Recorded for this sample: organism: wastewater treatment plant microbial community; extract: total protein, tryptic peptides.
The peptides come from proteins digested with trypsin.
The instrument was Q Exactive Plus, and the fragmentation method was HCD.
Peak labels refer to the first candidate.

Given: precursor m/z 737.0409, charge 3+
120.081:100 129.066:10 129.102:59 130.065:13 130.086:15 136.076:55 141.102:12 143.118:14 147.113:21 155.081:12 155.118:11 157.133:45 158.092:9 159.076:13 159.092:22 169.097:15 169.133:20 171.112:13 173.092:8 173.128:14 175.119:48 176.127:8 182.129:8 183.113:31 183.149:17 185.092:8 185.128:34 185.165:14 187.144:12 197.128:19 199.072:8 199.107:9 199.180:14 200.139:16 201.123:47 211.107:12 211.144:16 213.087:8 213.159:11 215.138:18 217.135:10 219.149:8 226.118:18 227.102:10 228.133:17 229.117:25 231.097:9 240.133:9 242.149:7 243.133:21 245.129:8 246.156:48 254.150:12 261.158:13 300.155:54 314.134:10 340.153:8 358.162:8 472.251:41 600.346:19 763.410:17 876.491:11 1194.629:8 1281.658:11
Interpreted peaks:
175.119  y_1 +R
246.156  y_2 +A
472.251  y_4 +PE
600.346  y_5 +K
763.410  y_6 +Y
876.491  y_7 +L
1194.629  y_11
1281.658  y_12 +S
185.128  b_2 +IA
300.155  b_3 +D
158.092  y_1-17
157.133  a_2
159.076  internal-SA
199.107  internal-PE-28
201.123  internal-DL-28
215.138  internal-LE-28
227.102  internal-PE
229.117  internal-DL
243.133  internal-LE
261.158  internal-FL
340.153  internal-DLE-18
358.162  internal-DLE
120.081  Imm-F
136.076  Imm-Y
Proposed peptide: IADLESAIDSGGGFLYKPEAR
Assignment confidence: 99%
Chemical formula: C98H153N25O33
Mass error: -2.4 ppm
Cleavages seen: 10 of 20
Protein: Cytochrome bc1 complex Rieske iron-sulfur subunit (BN381_450009, R4Z1U6)
Residues whose order the peaks leave open: I1-A2, L4-D9, G11-F14, P18-E19